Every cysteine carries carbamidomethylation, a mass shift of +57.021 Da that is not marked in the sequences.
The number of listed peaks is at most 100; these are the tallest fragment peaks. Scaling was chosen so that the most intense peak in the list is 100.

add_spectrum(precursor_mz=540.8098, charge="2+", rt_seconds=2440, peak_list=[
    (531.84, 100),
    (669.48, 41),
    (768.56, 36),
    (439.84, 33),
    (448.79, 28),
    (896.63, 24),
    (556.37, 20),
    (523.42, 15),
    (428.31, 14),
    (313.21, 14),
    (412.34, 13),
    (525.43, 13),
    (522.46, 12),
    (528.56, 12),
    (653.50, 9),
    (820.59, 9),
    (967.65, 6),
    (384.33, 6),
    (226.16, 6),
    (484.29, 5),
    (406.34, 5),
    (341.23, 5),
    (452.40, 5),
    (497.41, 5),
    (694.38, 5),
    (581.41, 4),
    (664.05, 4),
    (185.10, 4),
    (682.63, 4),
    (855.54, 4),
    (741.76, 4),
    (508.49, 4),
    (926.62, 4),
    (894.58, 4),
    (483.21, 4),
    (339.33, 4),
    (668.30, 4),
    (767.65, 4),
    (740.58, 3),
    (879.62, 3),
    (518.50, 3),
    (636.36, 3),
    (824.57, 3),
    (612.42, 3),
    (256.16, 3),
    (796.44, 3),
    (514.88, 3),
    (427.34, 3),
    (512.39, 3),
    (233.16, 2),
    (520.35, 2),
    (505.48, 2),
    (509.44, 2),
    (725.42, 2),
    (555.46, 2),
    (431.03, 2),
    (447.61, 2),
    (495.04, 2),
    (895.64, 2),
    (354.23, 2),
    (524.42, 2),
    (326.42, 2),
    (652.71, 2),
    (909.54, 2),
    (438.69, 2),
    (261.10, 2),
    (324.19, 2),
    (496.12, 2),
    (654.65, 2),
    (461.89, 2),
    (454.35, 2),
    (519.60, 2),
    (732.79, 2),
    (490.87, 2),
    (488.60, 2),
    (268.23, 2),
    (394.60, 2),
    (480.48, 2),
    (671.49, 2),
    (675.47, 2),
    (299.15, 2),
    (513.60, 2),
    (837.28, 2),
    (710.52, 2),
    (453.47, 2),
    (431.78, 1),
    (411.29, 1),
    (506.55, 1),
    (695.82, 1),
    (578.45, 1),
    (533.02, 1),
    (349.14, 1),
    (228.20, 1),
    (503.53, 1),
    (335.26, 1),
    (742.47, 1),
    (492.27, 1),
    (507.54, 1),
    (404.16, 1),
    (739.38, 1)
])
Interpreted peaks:
y2 226.16
b3 313.21
y3 341.23
a4 384.33
b4 412.34
y4 428.31
y8-H2O 2+ 439.84
y8 2+ 448.79
a5 497.41
b5-NH3 508.49
b5 525.43
precursor-H2O 2+ 531.84
y5 556.37
b6-NH3 636.36
b6 653.50
b6 isotope 654.65
y6 669.48
b7 740.58
y7 768.56
b8 855.54
y8-NH3 879.62
y8 896.63
b9-NH3 909.54
b9 926.62
y9 967.65
Proposed sequence: IAQVLQSDAK[Label:13C(6)15N(2)], 0.99
Modified residues: a heavy SILAC label on K10 | Formula: C40[13C]6H81N11[15N]2O16 | Precursor error: -1.5 ppm | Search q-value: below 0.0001 | Source protein: ABC transporter, substrate-binding protein (NWMN_0173, A0A0H3KDN6) | Position in protein: 349-358 | Protein's organism: Staphylococcus aureus | Precursor neutral mass: 1079.605 Da

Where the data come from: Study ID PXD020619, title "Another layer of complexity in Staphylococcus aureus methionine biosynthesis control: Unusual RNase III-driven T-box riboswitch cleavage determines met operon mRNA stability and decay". This one is from Staphylococcus aureus subsp. aureus str. Newman. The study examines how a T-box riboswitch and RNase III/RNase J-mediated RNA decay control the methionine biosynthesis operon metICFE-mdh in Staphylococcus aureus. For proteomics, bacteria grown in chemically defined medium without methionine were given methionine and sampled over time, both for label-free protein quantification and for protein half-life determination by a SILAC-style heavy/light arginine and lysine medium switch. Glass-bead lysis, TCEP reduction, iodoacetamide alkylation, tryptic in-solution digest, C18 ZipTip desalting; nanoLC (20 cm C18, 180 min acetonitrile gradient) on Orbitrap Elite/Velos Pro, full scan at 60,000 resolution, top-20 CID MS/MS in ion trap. Enzyme used for proteolysis: trypsin. Fragmentation: CID. The fragment scans are low resolution (about ±0.5 m/z).